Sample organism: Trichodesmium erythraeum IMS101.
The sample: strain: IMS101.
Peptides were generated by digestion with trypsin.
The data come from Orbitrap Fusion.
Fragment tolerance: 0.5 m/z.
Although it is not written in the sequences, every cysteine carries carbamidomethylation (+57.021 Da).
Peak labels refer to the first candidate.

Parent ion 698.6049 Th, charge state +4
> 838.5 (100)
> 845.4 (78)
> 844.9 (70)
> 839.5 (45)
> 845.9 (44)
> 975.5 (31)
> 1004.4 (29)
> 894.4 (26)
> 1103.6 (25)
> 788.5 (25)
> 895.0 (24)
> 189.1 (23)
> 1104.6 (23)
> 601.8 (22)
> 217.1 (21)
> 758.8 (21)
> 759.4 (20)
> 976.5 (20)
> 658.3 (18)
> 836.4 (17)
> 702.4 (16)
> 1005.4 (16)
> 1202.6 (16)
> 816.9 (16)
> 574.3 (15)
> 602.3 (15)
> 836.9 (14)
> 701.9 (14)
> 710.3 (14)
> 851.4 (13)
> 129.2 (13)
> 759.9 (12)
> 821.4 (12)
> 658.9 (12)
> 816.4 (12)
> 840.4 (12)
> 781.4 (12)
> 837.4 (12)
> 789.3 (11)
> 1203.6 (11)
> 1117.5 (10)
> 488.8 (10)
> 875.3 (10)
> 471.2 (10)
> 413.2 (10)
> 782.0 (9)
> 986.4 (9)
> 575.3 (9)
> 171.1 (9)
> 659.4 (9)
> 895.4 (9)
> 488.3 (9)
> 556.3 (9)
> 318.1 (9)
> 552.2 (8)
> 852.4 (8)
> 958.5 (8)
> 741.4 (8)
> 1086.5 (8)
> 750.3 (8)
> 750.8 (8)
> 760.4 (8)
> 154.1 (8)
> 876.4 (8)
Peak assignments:
471.2 → y4
741.4 → y6 +NR
838.5 → y7 +P
975.5 → y8 +H
488.3 → y8++
1103.6 → y9 +Q
1202.6 → y10 +V
601.8 → y10++
658.3 → y11++ +L
702.4 → y12++ +S
758.8 → y13++ +N
816.9 → y14++ +D
894.4 → y16++ +VG
1117.5 → y20++
217.1 → b2 +SE
318.1 → b3 +T
788.5 → b7
875.3 → b8 +S
1004.4 → b9 +E
958.5 → y8-NH3
413.2 → b4-H2O
986.4 → b9-H2O
189.1 → a2
552.2 → b10++ or y9++
844.9 → b16++ or y15++
1086.5 → y9-NH3 or b10-NH3
789.3 → b7 isotope
839.5 → y7 isotope
1005.4 → b9 isotope
1203.6 → y10 isotope
Proposed sequence: SETLKDNSEVGDNSLVQHPNRPLNK [almost certain, 99%]
Mods: none
Formula: C116H191N37O43
Monoisotopic mass: 2790.3896 Da
Intensity explained: 55%
Backbone bonds with an ion: 16 of 24
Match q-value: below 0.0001
From protein: Translation initiation factor IF-2 (infB, Q10XM3)
Residues: 140-164
Organism: Trichodesmium erythraeum
Residues whose order the peaks leave open: S1-E2, L4-K5, D6-N7, V10-G11, N20-R21, P22-K25